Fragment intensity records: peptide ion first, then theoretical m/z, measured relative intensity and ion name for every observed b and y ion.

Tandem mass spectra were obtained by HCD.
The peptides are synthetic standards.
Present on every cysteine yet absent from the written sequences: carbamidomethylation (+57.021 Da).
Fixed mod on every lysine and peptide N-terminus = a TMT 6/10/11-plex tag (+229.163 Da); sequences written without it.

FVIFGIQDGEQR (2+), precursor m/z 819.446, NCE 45
175.119 43 "y1"
303.178 54 "y2"
377.239 100 "b1"
432.220 2 "y3"
476.307 67 "b2"
489.242 63 "y4"
589.391 28 "b3"
604.269 4 "y5"
732.327 1 "y6"
736.460 9 "b4"
793.481 16 "b5"
902.433 3 "y8"
906.565 1 "b6"
1049.501 3 "y9"
1162.585 2 "y10"

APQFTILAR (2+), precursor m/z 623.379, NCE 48
175.119 100 "y1"
246.156 17 "y2"
301.207 76 "b1"
359.240 12 "y3"
398.260 5 "b2"
472.324 10 "y4"
526.319 57 "b3"
573.372 9 "y5"
673.387 31 "b4"
720.440 13 "y6"
774.435 26 "b5"
848.499 7 "y7"
887.519 5 "b6"
945.552 21 "y8"

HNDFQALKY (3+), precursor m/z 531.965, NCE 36
182.081 4 "y1"
184.118 2 "b1 2+"
241.140 12 "b2 2+"
298.653 100 "b3 2+"
326.715 2 "y3 2+"
367.229 21 "b1"
372.187 15 "b4 2+"
436.217 26 "b5 2+"
471.735 4 "b6 2+"
481.272 10 "b2"
539.339 59 "y2"
596.299 84 "b3"
652.423 37 "y3"
723.460 43 "y4"
743.367 35 "b4"
851.519 7 "y5"
871.426 8 "b5"
942.463 5 "b6"

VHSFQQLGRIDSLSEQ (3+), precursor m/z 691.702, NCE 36
147.076 100 "y1"
233.652 9 "b2 2+"
276.119 5 "y2"
277.168 17 "b3 2+"
329.239 43 "b1"
350.703 7 "b4 2+"
363.151 4 "y3"
414.732 26 "b5 2+"
466.298 29 "b2"
478.761 23 "b6 2+"
553.330 21 "b3"
563.814 1 "b8 2+"
641.865 14 "b9 2+"
698.407 3 "b10 2+"
700.398 15 "b4"
755.920 61 "b11 2+"
799.436 42 "b12 2+"
828.457 11 "b5"
855.978 19 "b13 2+"
899.494 17 "b14 2+"
956.515 5 "b6"
964.015 14 "b15 2+"
1004.501 7 "y9"
1069.599 2 "b7"
1117.585 5 "y10"
1245.643 4 "y11"

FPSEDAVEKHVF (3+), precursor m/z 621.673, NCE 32
166.086 2 "y1"
265.155 4 "y2"
377.239 15 "b1"
380.239 3 "y4 2+"
402.214 8 "y3"
444.761 4 "y5 2+"
494.295 3 "y6 2+"
529.813 9 "y7 2+"
561.323 5 "b3"
587.327 2 "y8 2+"
690.366 7 "b4"
731.403 100 "b9 2+"
743.891 10 "y11 2+"
759.471 7 "y4"
799.933 17 "b10 2+"
805.393 35 "b5"
876.430 29 "b6"
888.514 10 "y5"
975.498 6 "b7"
987.582 3 "y6"
1104.541 4 "b8"

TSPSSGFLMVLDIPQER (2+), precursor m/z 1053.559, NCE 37
175.119 20 "y1"
304.162 2 "y2"
331.218 23 "b1"
418.250 25 "b2"
432.220 1 "y3"
529.273 30 "y4"
602.335 5 "b4"
642.357 100 "y5"
689.367 5 "b5"
746.388 7 "b6"
757.384 5 "y6"
870.468 4 "y7"
893.457 11 "b7"
969.536 3 "y8"
1006.541 9 "b8"
1100.577 3 "y9"
1137.581 8 "b9"
1213.661 2 "y10"
1236.650 4 "b10"
1349.734 1 "b11"
1417.751 1 "y12"
1464.761 9 "b12"
1504.783 1 "y13"
1577.845 1 "b13"
1688.868 3 "y15"

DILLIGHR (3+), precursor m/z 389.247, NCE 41
156.593 3 "y2 2+"
175.119 32 "y1"
185.103 1 "y3 2+"
312.178 4 "y2"
345.197 100 "b1"
369.199 30 "y3"
458.281 64 "b2"
482.283 17 "y4"
571.365 30 "b3"
595.367 6 "y5"
684.449 3 "b4"

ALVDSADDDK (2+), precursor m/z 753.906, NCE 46
301.207 100 "b1"
376.276 42 "y1"
414.291 54 "b2"
491.303 16 "y2"
513.360 12 "b3"
606.330 9 "y3"
628.387 29 "b4"
715.419 6 "b5"
721.357 3 "y4"
792.394 2 "y5"
879.426 4 "y6"
901.483 2 "b7"
994.453 2 "y7"
1016.510 1 "b8"

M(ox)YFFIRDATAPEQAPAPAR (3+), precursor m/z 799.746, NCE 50
172.108 7 "y3 2+"
175.119 100 "y1"
246.156 6 "y2"
343.209 39 "y3"
377.206 11 "b1"
414.246 10 "y4"
468.749 1 "y9 2+"
511.299 54 "y5"
540.269 11 "b2"
582.336 21 "y6"
687.337 11 "b3"
695.855 3 "b9 2+"
710.394 29 "y7"
731.374 3 "b10 2+"
782.416 1 "y15 2+"
834.406 9 "b4"
839.437 9 "y8"
929.484 1 "y17 2+"
936.490 41 "y9"
1007.527 20 "y10"
1108.575 9 "y11"
1179.612 16 "y12"
1294.639 10 "y13"

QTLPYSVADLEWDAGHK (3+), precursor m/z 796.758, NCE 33
257.171 23 "y2 2+"
285.682 15 "y3 2+"
321.200 27 "y4 2+"
358.229 10 "b1"
376.276 70 "y1"
378.714 15 "y5 2+"
459.276 18 "b2"
471.753 36 "y6 2+"
513.335 31 "y2"
536.275 11 "y7 2+"
570.356 53 "y3"
572.361 100 "b3"
592.817 16 "y8 2+"
641.393 49 "y4"
650.330 6 "y9 2+"
669.413 2 "b4"
685.849 4 "y10 2+"
756.420 58 "y5"
778.899 2 "y12 2+"
832.477 26 "b5"
908.957 9 "y14 2+"
919.509 34 "b6"
942.500 50 "y6"
965.499 2 "y15 2+"
1016.023 3 "y16 2+"
1018.577 16 "b7"
1071.542 29 "y7"
1089.614 12 "b8"
1184.626 6 "y8"
1204.641 40 "b9"
1299.653 11 "y9"
1317.725 11 "b10"
1370.690 9 "y10"
1446.768 20 "b11"
1747.874 3 "b13"
1818.911 2 "b14"

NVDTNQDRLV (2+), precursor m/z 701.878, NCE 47
118.086 3 "y1"
231.170 16 "y2"
344.213 100 "b1"
387.271 75 "y3"
443.282 41 "b2"
502.298 8 "y4"
558.308 100 "b3"
586.797 4 "b8 2+"
630.357 6 "y5"
643.339 2 "b9 2+"
659.356 24 "b4"
744.400 7 "y6"
773.399 20 "b5"
845.448 33 "y7"
901.458 4 "b6"
960.474 6 "y8"
1016.485 12 "b7"